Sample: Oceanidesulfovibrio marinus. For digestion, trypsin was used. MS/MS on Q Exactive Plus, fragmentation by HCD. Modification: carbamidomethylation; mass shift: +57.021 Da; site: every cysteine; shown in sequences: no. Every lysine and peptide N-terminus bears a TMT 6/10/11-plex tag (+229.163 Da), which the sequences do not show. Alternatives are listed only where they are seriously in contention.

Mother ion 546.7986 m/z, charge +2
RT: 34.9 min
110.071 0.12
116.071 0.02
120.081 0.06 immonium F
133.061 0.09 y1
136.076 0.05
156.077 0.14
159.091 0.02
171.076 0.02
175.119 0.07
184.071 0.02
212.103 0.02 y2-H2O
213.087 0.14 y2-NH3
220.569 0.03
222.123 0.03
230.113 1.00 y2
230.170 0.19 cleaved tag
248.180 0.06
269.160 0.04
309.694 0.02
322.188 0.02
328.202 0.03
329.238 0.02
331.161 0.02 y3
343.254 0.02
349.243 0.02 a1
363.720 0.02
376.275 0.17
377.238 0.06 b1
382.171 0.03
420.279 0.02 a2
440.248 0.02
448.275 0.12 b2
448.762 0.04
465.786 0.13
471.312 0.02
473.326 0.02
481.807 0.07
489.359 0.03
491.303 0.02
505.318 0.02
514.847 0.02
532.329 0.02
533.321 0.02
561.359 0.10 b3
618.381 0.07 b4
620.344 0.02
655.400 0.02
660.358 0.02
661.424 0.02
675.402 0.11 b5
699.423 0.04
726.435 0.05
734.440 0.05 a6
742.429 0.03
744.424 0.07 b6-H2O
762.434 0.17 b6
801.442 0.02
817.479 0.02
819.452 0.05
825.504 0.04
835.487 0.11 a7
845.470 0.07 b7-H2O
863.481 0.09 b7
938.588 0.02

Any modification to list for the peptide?
No reportable modification.

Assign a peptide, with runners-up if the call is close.
FALGGSTPN
ID confidence: near certain, 99%

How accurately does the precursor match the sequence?
Calculated m/z: 546.7980; error: +1.1 ppm.

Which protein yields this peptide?
Glycosyltransferase family 2 protein (E8L03_11220, A0ABX6NIM3), residues 253 to 261; it is shared, with other genes numbering 1.